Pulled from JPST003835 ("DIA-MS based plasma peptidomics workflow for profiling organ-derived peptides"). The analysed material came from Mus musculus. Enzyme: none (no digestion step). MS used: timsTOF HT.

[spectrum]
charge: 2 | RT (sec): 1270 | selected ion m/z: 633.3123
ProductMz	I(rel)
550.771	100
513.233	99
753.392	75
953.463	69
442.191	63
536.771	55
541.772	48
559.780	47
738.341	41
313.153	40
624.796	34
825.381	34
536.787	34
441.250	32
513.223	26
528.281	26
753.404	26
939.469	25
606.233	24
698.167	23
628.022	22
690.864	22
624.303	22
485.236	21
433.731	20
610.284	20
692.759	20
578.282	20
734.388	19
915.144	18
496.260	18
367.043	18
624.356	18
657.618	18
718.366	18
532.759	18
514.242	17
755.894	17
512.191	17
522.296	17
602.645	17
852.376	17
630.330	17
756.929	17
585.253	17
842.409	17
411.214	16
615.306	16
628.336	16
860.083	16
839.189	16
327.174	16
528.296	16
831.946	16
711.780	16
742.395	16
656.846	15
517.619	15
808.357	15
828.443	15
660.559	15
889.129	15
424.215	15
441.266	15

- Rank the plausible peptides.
  * [Gln->pyro-Glu]-QSKDAPQSKFF (confidence 0.99)

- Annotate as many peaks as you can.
  313.15 is y2 +FF; 441.25 is y3 +K; 528.28 is y4 +S; 753.39 is y6 +PQ; 939.47 is y8 +DA; 442.19 is b4; 513.23 is b5 +A; 610.28 is b6 +P; 738.34 is b7 +Q; 825.38 is b8 +S; 953.46 is b9 +K; 550.77 is b10^2 +F; 424.22 is y3-NH3; 808.36 is b8-NH3; 541.77 is b10-H2O^2; 485.24 is a5; 624.30 is prec-H2O^2; 624.80 is prec-NH3^2

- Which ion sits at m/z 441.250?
  m/z 441.250 is identified as y3, representing the last 3 residues (KFF), charge 1+.

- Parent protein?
  2,4-dienoyl-CoA reductase [(3E)-enoyl-CoA-producing], mitochondrial (Decr1, Q9CQ62), residues 34 to 44.